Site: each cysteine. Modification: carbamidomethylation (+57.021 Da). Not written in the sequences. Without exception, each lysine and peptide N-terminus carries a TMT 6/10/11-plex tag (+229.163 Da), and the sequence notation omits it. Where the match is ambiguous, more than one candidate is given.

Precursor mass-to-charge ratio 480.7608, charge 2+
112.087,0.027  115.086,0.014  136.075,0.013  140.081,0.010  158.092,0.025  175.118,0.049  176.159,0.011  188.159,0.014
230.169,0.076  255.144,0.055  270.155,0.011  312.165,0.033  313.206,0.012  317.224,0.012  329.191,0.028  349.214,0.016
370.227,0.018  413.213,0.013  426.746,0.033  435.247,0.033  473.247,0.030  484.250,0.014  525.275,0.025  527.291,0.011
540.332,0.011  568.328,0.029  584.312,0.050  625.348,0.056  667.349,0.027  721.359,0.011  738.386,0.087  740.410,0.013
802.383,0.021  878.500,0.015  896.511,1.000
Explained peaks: y1 +R (175.118), y3 +GP (329.191), y5 +PT (527.291), y6 +G (584.312), y1-NH3 (158.092), y2-NH3 (255.144), y3-NH3 (312.165), y4-NH3 (413.213), b2-CH4SO (370.227), b4-CH4SO (568.328), b5-CH4SO (625.348), a1 (349.214), imm. R-NH3 (112.087), cleaved tag (230.169)
Best hit: M(ox)GPTGPR, 90%
Modified residues: oxidation on M1
Theoretical neutral mass: 959.5061 Da
Backbone bonds with an ion: 4 of 6
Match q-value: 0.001
Source protein: Fibrillar collagen NC1 domain-containing protein (NEMVEDRAFT_v1g240903, A7RV65)
Position in protein: 593-599
Organism: Nematostella vectensis
Order not shown by the fragments: P3-T4, G5-P6

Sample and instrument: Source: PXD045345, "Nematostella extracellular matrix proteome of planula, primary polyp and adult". The material is from Nematostella vectensis. Sample conditions: material: decellularized mesoglea (extracellular matrix). Digestion: trypsin. The peptides were measured on Q Exactive.